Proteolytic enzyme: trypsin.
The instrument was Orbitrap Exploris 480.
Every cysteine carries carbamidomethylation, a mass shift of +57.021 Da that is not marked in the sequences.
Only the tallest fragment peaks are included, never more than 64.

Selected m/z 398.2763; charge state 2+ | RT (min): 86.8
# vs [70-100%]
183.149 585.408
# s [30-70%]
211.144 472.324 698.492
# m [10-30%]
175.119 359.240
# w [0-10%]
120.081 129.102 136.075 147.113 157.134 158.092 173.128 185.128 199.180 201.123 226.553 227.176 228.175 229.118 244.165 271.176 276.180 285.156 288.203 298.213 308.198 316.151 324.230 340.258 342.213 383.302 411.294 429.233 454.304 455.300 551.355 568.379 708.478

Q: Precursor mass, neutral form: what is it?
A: The expression (m/z − 1.00728) × 2 evaluates to 794.538 Da.

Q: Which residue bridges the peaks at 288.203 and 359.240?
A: The difference is 71.037, which corresponds to alanine (A), residue mass 71.037.

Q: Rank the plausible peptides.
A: PLLLAIR [secure, 99%]

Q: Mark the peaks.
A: internal-LA-CO 157.134; y1-NH3 158.092; y1 175.119; a2 183.149; internal-LA 185.128; internal-LL-CO 199.180; b2 211.144; internal-LL 227.176; y2-NH3 271.176; y2 288.203; internal-LLA 298.213; b3 324.230; internal-LLL 340.258; y3-NH3 342.213; y3 359.240; internal-LLLA 411.294; y4-NH3 455.300; y4 472.324; y5-NH3 568.379; y5 585.408; y6 698.492